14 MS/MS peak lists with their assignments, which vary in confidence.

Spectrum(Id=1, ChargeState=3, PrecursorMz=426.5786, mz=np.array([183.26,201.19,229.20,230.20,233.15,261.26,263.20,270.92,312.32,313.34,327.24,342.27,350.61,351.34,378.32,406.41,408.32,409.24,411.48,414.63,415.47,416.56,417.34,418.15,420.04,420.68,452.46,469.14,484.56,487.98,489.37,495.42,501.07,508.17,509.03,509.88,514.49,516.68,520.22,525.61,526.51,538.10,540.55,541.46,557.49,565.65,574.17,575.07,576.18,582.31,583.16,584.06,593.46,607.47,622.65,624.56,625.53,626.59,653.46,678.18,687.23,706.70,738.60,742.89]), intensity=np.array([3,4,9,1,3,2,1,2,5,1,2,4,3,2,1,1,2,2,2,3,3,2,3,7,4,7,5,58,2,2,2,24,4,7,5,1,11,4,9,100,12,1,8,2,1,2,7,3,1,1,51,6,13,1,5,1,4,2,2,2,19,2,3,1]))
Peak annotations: 312.32 is y2+ +HR; 540.55 is y4+ +ID; 653.46 is y5+ +I; 469.14 is y8++ +PSV; 525.61 is y9++ +L; 583.16 is y10++ +D; 229.20 is b2+ +LD; 342.27 is b3+ +L; 625.53 is b6+ +PSV; 738.60 is b7+ +I; 201.19 is a2+; 541.46 is y4+ 13C; 626.59 is b6+ 13C
Ranked matches:
#1 LDLPSVIIDHR (0.99)
Formula: C57H96N16O17
Error: +0.0 ppm
Bonds covered: 6 of 10

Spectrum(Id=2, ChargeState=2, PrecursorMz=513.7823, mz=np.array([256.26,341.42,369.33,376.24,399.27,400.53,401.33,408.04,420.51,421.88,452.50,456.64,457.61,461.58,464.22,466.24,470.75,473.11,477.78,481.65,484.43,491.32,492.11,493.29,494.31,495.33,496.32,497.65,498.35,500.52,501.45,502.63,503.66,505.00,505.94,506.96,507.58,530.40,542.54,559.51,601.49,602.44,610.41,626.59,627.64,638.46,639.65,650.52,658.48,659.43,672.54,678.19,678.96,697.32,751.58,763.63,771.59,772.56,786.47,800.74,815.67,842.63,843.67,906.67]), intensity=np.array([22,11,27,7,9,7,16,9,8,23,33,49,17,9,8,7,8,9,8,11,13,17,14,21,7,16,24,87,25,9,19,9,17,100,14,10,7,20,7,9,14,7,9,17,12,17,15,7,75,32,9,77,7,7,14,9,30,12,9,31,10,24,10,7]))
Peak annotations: 401.33 is y3+ +PER; 530.40 is y4+ +E; 601.49 is y5+ +A; 658.48 is y6+ +G; 771.59 is y7+ +L; 842.63 is y8+ +A; 421.88 is y8++; 256.26 is b3+ +ALA; 369.33 is b4+ +L; 497.65 is b6+ +GA; 626.59 is b7+ +E; 341.42 is a4+; 505.00 is prec-H2O++; 659.43 is y6+ 13C; 772.56 is y7+ 13C; 843.67 is y8+ 13C
Ranked matches:
#1 ALALGAEPER (0.99)
Formula: C44H75N13O15
Error: -0.5 ppm
Bonds covered: 6 of 9

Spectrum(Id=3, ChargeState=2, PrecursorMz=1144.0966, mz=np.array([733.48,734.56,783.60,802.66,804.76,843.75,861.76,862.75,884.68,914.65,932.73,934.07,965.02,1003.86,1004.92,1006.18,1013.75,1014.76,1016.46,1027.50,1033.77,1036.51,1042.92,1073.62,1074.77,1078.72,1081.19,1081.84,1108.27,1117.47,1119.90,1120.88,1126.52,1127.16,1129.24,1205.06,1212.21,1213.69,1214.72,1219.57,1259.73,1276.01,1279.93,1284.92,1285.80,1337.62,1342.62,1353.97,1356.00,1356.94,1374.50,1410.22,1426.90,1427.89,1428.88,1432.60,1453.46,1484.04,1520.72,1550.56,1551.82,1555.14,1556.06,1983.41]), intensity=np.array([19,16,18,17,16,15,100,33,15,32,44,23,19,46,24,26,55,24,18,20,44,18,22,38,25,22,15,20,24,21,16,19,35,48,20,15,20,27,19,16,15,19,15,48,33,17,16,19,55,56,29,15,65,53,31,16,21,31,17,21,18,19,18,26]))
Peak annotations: 733.48 is y7+; 804.76 is y8+ +A; 861.76 is y9+ +G; 932.73 is y10+ +A; 1003.86 is y11+ +A; 914.65 is b8+; 1013.75 is b9+ +V; 1213.69 is b11+ +EA; 1284.92 is b12+ +A; 1356.00 is b13+ +A; 1426.90 is b14+ +A; 1484.04 is b15+ +G; 1555.14 is b16+ +A; 1983.41 is b20+; 843.75 is y9-H2O+; 783.60 is b7-H2O+; 862.75 is y9+ 13C; 1004.92 is y11+ 13C; 1014.76 is b9+ 13C; 1214.72 is b11+ 13C; 1285.80 is b12+ 13C; 1427.89 is b14+ 13C; 1556.06 is b16+ 13C
Ranked matches:
#1 (-17.03)-QATTETWLVEAAAAGATILTGTK (0.90)
Formula: C101H163N25O35
Error: +1.9 ppm
Bonds covered: 9 of 22

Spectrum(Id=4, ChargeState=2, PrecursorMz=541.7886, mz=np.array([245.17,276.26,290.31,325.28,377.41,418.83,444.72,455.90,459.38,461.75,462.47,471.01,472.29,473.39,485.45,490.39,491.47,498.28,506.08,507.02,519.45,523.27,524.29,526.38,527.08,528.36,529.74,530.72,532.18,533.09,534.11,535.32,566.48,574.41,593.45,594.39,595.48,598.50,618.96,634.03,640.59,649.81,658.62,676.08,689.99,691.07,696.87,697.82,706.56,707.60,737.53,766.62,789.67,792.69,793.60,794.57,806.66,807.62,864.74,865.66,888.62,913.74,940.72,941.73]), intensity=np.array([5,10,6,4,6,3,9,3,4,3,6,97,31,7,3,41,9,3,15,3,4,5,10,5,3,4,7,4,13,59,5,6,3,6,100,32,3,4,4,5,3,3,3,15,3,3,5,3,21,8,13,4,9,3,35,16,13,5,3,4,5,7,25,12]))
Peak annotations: 593.45 is y5+; 706.56 is y6+ +L; 793.60 is y7+ +S; 940.72 is y8+ +F; 471.01 is y8++; 290.31 is b3+ +AAF; 377.41 is b4+ +S; 490.39 is b5+ +L; 865.66 is b8+ +PMF; 533.09 is prec-H2O++; 491.47 is b5+ 13C; 594.39 is y5+ 13C; 707.60 is y6+ 13C; 794.57 is y7+ 13C; 941.73 is y8+ 13C
Ranked matches:
#1 AAFSLPMFAK (0.99)
Formula: C52H79N11O12S
Error: -0.4 ppm
Bonds covered: 5 of 9

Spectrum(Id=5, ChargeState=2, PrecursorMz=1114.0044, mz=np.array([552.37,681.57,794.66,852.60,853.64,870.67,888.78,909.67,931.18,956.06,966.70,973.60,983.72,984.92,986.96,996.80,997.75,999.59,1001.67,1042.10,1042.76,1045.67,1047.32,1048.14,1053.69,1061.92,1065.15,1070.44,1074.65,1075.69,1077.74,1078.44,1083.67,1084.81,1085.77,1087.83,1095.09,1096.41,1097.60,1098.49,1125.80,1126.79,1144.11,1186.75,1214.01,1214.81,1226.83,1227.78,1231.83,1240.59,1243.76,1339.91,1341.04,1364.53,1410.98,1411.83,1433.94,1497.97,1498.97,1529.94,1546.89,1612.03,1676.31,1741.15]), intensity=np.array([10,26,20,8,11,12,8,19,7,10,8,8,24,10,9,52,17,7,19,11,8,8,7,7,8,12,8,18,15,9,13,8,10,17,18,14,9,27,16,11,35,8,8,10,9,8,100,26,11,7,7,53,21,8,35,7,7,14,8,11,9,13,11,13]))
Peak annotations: 681.57 is y5+; 794.66 is y6+ +I; 909.67 is y7+ +D; 996.80 is y8+ +S; 1125.80 is y9+ +E; 1226.83 is y10+ +T; 1339.91 is y11+ +L; 1410.98 is y12+ +A; 1497.97 is y13+ +S; 1612.03 is y14+ +N; 1741.15 is y15+ +E; 888.78 is b10+; 1001.67 is b11+ +L; 1231.83 is b13+ +TE; 1433.94 is b15+ +SD; 1546.89 is b16+ +I; 1061.92 is y20-H2O++; 870.67 is b10-H2O+; 983.72 is b11-H2O+; 1084.81 is b12-H2O+; 1085.77 is b12-NH3+; 1529.94 is b16-NH3+; 997.75 is y8+ 13C; 1126.79 is y9+ 13C; 1227.78 is y10+ 13C; 1341.04 is y11+ 13C; 1411.83 is y12+ 13C; 1498.97 is y13+ 13C
Ranked matches:
#1 SGGIGDENSALTESDIEETFR (0.99)
Formula: C91H143N25O40
Error: +0.8 ppm
Bonds covered: 11 of 20

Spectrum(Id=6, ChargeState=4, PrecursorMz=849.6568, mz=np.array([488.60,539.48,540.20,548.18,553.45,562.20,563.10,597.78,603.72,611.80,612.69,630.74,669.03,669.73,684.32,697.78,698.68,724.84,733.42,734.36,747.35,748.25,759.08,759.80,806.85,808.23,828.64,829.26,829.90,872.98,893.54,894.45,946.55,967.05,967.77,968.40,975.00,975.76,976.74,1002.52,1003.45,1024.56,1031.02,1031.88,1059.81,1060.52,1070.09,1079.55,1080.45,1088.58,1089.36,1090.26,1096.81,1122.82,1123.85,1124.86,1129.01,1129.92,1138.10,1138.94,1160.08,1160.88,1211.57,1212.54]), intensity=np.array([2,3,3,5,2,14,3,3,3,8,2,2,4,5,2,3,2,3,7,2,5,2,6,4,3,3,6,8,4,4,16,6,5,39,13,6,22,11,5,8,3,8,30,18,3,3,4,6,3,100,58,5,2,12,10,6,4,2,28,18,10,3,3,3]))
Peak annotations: 828.64 is y15++; 1122.82 is b10+; 562.20 is b10++; 967.77 is y26-H2O+++; 1123.85 is b10+ 13C
Ranked matches:
#1 VALHGGYYNFVDGAFEYWTFGADGKPGEISK (0.90)
Formula: C160H219N37O46
Error: +1.4 ppm
Bonds covered: 2 of 30
Protein match: Carbonic anhydrase (SELMODRAFT_95906, D8RL10)

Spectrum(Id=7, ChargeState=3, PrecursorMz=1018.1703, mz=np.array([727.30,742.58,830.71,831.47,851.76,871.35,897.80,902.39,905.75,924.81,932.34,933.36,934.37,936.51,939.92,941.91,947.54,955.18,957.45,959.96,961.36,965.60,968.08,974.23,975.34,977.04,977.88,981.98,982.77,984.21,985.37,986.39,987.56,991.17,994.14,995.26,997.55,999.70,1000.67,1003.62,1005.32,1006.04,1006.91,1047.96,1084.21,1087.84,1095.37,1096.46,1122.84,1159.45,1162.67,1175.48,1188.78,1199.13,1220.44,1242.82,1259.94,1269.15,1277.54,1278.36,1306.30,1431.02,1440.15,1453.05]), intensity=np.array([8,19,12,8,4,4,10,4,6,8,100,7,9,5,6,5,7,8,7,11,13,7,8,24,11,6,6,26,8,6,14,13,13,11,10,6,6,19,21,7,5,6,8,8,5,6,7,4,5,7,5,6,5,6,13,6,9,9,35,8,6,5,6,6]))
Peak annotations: 897.80 is b16++; 1047.96 is b19++ +ATQ; 1162.67 is b21++ +ET; 1220.44 is b22++ +D; 1277.54 is b23++ +N
Ranked matches:
#1 KPTEGPQQM(+15.99)IQVVLNNATQETDNPDLR (0.55)
#2 QNAGKSFNQIAQEM(+15.99)GVTNLYAAQLFHR (0.05)

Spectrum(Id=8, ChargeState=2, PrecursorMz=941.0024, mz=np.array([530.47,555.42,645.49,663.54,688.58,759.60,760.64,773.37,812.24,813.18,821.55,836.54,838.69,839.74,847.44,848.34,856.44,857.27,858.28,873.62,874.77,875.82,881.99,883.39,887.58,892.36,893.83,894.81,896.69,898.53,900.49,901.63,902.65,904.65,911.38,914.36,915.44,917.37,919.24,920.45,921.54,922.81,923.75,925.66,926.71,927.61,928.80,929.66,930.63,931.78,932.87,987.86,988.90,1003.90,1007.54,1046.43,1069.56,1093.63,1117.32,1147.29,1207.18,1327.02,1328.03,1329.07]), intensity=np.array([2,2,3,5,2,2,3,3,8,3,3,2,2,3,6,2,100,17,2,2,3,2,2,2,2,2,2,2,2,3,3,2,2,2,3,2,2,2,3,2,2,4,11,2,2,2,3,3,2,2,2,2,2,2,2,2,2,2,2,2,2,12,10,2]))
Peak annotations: 874.77 is y8+; 1327.02 is y12+; 856.44 is y16++; 555.42 is b6+; 1328.03 is y12+ 13C
Ranked matches:
#1 VAPGTEPEILTDAVIAER (0.90)
Formula: C82H137N21O29
Error: +0.6 ppm
Bonds covered: 3 of 17
Protein match: non-specific serine/threonine protein kinase (PHOT2-1, D8RKK4)

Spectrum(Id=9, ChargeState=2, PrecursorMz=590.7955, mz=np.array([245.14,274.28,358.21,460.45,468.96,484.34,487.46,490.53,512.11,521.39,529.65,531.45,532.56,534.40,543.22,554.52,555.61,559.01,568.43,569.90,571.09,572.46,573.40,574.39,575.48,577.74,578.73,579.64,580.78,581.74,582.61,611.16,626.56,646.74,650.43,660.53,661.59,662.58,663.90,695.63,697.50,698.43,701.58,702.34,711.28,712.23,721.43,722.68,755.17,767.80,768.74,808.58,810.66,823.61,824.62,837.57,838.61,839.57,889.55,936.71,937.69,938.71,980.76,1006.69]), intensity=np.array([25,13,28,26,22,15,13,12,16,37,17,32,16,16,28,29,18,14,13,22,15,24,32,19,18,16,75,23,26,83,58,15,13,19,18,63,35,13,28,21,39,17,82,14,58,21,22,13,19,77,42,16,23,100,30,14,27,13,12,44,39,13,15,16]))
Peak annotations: 274.28 is y2+ +VR; 460.45 is y4+ +SV; 531.45 is y5+ +A; 660.53 is y6+ +E; 823.61 is y7+ +Y; 936.71 is y8+ +L; 468.96 is y8++; 245.14 is b2+ +DE; 358.21 is b3+ +L; 521.39 is b4+ +Y; 650.43 is b5+ +E; 721.43 is b6+ +A; 808.58 is b7+ +S; 1006.69 is b9+ +VV; 889.55 is b8-H2O+; 581.74 is prec-H2O++; 661.59 is y6+ 13C; 824.62 is y7+ 13C
Ranked matches:
#1 DELYEASVVR (0.99)
Formula: C51H81N13O19
Error: -0.6 ppm
Bonds covered: 8 of 9

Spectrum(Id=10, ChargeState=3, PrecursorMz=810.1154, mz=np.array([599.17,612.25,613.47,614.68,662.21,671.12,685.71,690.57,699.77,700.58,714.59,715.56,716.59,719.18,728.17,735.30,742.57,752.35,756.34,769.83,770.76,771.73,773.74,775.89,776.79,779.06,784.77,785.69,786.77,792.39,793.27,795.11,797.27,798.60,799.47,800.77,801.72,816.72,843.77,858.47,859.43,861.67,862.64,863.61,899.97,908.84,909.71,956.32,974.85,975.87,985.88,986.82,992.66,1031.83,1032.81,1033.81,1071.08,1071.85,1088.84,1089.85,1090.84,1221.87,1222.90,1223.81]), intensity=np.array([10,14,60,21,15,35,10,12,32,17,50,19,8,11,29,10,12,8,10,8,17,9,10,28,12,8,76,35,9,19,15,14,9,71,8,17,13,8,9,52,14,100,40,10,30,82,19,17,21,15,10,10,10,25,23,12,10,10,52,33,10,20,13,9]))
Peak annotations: 613.47 is y5+; 714.59 is y6+ +T; 861.67 is y7+ +F; 974.85 is y8+ +I; 1031.83 is y9+ +G; 1088.84 is y10+ +G; 671.12 is b13++; 699.77 is b14++ +G; 728.17 is b15++ +G; 784.77 is b16++ +I; 908.84 is b18++ +FT; 862.64 is y7+ 13C; 975.87 is y8+ 13C; 1089.85 is y10+ 13C
Ranked matches:
#1 QVKPDM(+15.99)LVGLSGVGGIFTPEVLR (0.90)
Formula: C109H182N28O32S
Error: +2.0 ppm
Bonds covered: 6 of 22

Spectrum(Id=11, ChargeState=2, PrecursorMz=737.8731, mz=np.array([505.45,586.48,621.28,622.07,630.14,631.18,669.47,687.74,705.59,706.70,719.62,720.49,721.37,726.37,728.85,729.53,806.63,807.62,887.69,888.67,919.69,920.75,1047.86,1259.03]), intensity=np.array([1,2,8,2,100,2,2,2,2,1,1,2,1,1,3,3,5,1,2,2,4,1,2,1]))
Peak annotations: 505.45 is y4+; 705.59 is y6+ +AE; 806.63 is y7+ +T; 919.69 is y8+ +L; 1047.86 is y9+ +Q; 630.14 is y11++ +PN; 669.47 is b6+; 706.70 is y6+ 13C; 807.62 is y7+ 13C; 920.75 is y8+ 13C
Ranked matches:
#1 TDPNQLTAEETKK (0.99)
Formula: C61H103N17O25
Error: +0.4 ppm
Bonds covered: 6 of 12

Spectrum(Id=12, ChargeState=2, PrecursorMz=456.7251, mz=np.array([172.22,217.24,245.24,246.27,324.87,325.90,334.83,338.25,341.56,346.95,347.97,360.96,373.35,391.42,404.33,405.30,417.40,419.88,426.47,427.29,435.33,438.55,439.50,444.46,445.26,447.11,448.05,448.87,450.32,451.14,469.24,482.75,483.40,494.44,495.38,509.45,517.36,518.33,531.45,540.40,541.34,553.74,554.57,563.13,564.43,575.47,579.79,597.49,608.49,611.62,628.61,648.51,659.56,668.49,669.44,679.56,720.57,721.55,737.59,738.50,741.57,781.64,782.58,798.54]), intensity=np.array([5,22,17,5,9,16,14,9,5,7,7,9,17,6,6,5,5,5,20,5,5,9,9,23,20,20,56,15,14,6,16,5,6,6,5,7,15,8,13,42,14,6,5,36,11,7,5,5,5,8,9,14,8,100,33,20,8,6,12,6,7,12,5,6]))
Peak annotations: 338.25 is y2+ +YR; 469.24 is y3+ +M; 540.40 is y4+ +A; 668.49 is y5+ +Q; 334.83 is y5++; 781.64 is y6+ +L; 391.42 is y6++; 245.24 is b2+ +ML; 373.35 is b3+ +Q; 444.46 is b4+ +A; 575.47 is b5+ +M; 738.50 is b6+ +Y; 217.24 is a2+; 448.05 is prec-H2O++; 541.34 is y4+ 13C; 669.44 is y5+ 13C; 782.58 is y6+ 13C
Ranked matches:
#1 MLQAMYR (0.99)
Formula: C39H65N11O10S2
Error: -0.1 ppm
Bonds covered: 6 of 6

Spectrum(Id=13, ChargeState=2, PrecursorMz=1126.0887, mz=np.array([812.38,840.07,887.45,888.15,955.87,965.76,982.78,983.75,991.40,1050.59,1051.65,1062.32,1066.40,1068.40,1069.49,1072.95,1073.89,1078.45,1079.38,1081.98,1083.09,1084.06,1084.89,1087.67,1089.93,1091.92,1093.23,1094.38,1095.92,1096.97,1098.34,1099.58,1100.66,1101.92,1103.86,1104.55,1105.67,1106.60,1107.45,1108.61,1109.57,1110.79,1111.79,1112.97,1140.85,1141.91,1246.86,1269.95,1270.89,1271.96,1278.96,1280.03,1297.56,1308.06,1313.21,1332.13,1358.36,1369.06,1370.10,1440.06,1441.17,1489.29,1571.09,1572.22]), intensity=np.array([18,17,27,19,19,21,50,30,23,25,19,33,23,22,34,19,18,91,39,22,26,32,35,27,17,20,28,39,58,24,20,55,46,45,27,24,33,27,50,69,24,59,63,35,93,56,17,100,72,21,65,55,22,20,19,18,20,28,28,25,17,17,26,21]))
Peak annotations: 1140.85 is y12+; 1269.95 is y13+ +E; 1369.06 is y14+ +V; 1440.06 is y15+ +A; 1571.09 is y16+ +M; 1069.49 is y21++; 982.78 is b9+; 1111.79 is b10+ +E; 965.76 is b9-NH3+; 983.75 is b9+ 13C; 1112.97 is b10+ 13C; 1141.91 is y12+ 13C; 1270.89 is y13+ 13C; 1370.10 is y14+ 13C; 1441.17 is y15+ 13C; 1572.22 is y16+ 13C
Ranked matches:
#1 NPEIQVMAVEPAESPVLSGGVK (0.90)
Formula: C98H163N25O33S
Error: +2.8 ppm
Bonds covered: 6 of 21

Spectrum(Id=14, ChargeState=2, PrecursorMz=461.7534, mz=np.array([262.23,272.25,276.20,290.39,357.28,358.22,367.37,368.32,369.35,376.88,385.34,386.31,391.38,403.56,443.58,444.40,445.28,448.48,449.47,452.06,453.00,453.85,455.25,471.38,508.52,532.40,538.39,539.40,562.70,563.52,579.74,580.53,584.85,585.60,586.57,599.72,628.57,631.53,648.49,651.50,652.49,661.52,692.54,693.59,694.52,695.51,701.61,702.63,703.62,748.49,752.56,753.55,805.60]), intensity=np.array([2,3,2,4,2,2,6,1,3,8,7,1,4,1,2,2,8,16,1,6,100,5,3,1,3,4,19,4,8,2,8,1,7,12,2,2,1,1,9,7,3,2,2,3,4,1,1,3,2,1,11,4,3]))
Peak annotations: 391.38 is y3+ +ESR; 538.39 is y4+ +F; 651.50 is y5+ +L; 752.56 is y6+ +T; 376.88 is y6++; 272.25 is b3+ +GLT; 385.34 is b4+ +L; 532.40 is b5+ +F; 661.52 is b6+ +E; 367.37 is b4-H2O+; 453.00 is prec-H2O++; 368.32 is b4-H2O+ 13C; 386.31 is b4+ 13C; 539.40 is y4+ 13C; 652.49 is y5+ 13C; 753.55 is y6+ 13C
Ranked matches:
#1 GLTLFESR (0.98)
Formula: C41H67N11O13
Error: +0.3 ppm
Bonds covered: 5 of 7

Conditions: Species of origin: Selaginella moellendorffii. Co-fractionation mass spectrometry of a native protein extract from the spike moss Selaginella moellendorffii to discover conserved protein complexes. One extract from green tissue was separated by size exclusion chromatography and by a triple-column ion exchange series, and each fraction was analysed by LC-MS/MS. Digestion protease: trypsin. Acquisition was done on Orbitrap Fusion Lumos. Fragment tolerance: 0.5 m/z.